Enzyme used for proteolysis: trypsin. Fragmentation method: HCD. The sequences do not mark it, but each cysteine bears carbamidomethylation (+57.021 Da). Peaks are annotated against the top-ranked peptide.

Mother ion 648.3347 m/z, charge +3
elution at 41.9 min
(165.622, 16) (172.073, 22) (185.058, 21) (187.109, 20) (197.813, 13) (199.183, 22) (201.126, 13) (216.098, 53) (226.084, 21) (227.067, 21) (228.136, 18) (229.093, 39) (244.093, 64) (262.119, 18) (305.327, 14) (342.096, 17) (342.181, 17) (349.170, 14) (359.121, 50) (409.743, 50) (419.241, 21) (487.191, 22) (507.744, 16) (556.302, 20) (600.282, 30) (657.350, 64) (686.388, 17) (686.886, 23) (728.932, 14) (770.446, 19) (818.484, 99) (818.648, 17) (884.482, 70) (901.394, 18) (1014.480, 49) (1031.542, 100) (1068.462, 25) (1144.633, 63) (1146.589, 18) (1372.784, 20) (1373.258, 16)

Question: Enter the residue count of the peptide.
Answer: It contains 17 residues.

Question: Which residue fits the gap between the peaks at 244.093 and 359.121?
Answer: Observed 115.028, residue mass 115.027, matched to aspartate (D).

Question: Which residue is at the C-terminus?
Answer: Arginine, i.e. R.

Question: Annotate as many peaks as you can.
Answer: 419.241 -> y3+, 556.302 -> y4+, 657.350 -> y5+, 770.446 -> y6+, 884.482 -> y7+, 1031.542 -> y8+, 1144.633 -> y9+, 686.388 -> y12++, 244.093 -> b2+, 359.121 -> b3+, 226.084 -> b2-H2O+, 227.067 -> b2-NH3+, 342.096 -> b3-NH3+, 216.098 -> a2+, 172.073 -> internal NG, 228.136 -> internal NI, 229.093 -> internal NGG, 262.119 -> internal FN, 342.181 -> internal NGGL, 686.886 -> y12++ iso1

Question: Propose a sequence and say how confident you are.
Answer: {"NEDVNGGLLFNITHLMR": 0.99}

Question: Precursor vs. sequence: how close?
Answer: Referenced to the computed m/z of 648.3316, the error is +4.7 ppm.